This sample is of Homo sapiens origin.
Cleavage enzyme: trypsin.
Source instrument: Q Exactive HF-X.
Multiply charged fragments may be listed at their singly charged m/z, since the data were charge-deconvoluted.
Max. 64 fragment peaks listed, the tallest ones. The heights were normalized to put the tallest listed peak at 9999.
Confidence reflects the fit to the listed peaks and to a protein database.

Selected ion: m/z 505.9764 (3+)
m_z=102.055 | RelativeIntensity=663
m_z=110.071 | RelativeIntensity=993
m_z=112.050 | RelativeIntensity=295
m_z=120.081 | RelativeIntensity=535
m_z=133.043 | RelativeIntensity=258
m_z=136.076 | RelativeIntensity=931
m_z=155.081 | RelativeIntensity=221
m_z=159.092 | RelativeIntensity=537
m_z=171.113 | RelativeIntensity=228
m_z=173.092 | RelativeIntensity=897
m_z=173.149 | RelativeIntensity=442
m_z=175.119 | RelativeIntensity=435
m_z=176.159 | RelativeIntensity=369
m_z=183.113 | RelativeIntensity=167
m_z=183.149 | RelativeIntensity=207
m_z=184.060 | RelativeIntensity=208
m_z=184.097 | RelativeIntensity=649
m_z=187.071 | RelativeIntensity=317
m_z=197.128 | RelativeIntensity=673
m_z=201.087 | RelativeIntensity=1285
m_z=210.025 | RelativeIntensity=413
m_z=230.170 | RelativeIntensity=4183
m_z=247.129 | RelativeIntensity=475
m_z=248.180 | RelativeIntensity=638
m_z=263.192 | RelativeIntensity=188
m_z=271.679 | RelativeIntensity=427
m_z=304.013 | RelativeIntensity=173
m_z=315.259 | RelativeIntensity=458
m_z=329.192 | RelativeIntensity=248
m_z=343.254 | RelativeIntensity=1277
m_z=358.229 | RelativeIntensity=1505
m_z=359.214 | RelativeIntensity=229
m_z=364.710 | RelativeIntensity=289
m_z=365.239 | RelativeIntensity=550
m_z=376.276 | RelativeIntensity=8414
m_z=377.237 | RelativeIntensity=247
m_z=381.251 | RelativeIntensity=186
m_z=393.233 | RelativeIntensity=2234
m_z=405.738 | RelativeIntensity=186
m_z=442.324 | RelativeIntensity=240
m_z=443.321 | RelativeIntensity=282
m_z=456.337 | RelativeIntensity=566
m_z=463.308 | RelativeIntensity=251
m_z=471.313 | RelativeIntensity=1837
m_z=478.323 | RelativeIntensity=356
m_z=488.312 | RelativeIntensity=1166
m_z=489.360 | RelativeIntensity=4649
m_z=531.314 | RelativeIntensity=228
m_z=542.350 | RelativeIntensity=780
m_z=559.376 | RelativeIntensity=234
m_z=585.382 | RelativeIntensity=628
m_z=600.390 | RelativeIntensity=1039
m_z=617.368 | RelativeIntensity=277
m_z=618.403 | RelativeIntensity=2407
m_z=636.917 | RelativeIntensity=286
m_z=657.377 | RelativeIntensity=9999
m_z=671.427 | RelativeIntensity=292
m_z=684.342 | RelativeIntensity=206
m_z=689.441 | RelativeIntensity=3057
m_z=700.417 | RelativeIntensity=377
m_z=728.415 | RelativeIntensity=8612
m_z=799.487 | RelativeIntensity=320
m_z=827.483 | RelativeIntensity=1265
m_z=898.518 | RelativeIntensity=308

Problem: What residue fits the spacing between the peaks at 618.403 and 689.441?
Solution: Subtraction gives 71.038, which matches the residue mass of alanine (A) (71.037).

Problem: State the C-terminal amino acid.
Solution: Lysine, symbol K.

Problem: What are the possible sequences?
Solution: [TMT6plex]-QLADAVAELK[TMT6plex] (near certain, 99%)

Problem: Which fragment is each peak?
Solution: 102.055 is E immonium, 171.113 is int AV, 173.092 is int AE-28, 187.071 is int AD, 201.087 is int AE, 230.170 is intact tag, 358.229 is b1, 376.276 is y1, 443.321 is a2, 471.313 is b2, 489.360 is y2, 542.350 is b3, 600.390 is y3-18, 618.403 is y3, 657.377 is b4, 671.427 is y4-18, 689.441 is y4, 700.417 is a5, 728.415 is b5, 799.487 is a6, 827.483 is b6, 898.518 is b7